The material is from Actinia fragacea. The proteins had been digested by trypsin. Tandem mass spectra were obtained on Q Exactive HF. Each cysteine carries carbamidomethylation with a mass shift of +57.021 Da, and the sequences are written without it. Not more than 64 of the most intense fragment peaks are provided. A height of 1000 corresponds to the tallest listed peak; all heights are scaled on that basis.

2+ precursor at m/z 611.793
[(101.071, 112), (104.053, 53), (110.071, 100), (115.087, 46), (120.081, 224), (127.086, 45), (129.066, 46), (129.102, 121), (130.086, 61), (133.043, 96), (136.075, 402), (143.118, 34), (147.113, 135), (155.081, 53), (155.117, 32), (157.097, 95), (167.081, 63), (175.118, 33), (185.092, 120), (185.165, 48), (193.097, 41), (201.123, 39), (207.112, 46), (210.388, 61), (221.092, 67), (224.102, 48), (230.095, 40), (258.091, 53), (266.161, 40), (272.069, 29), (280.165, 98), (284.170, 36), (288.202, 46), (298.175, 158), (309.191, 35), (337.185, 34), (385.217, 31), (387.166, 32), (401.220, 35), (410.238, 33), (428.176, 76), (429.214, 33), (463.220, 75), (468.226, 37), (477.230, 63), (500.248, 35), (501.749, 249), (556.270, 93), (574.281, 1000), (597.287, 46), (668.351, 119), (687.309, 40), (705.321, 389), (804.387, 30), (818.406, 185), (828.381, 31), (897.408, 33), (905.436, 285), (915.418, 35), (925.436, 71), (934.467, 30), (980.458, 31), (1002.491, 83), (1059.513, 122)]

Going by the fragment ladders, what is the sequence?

The 2+ precursor ion, m/z 611.793, has neutral mass 1221.571 Da.

y ions in order from the C-terminus, measured from water plus a proton (19.018):
y1 147.113: +128.095 = K
y? 477.230: +330.117 = residues not identified by this step
y? 574.281: +97.051 = P
y? 705.321: +131.040 = M
y? 818.406: +113.085 = L/I
y? 905.436: +87.030 = S
y? 1002.491: +97.055 = P
y? 1059.513: +57.022 = G
Subtracting the last y ion from MH+: 163.07 = Y

Sequence with mass gaps: YGPSLMP[330.117 Da]K. Leu and Ile weigh the same, so both are written L.

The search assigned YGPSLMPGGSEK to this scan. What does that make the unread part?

GGSE accounts for the 330.117 gap (calc. 330.118).
The whole peptide comes to 1221.570 Da, against 1221.571 measured.

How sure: 0.99
Fragment ions: y6 (574.281), immonium Y (136.075), y7 (705.321), y9 (905.436), y10^2 (501.749), y8 (818.406), int(PSL) (298.175), y1 (147.113), y11 (1059.513), y1-H2O (129.102), int(PS) (185.092), int(PSL-H2O) (280.165), int(PS-CO) (157.097), y6-H2O (556.270), y10 (1002.491), int(PGGSE) (428.176), b2 (221.092), y5 (477.230), int(PS-H2O) (167.081), y1-NH3 (130.086), int(GP) (155.081), immonium M (104.053), int(GP-CO) (127.086), a2 (193.097), y7-H2O (687.309), int(SL) (201.123), b5-H2O (500.248), int(PSLM) (429.214), b4-H2O (387.166)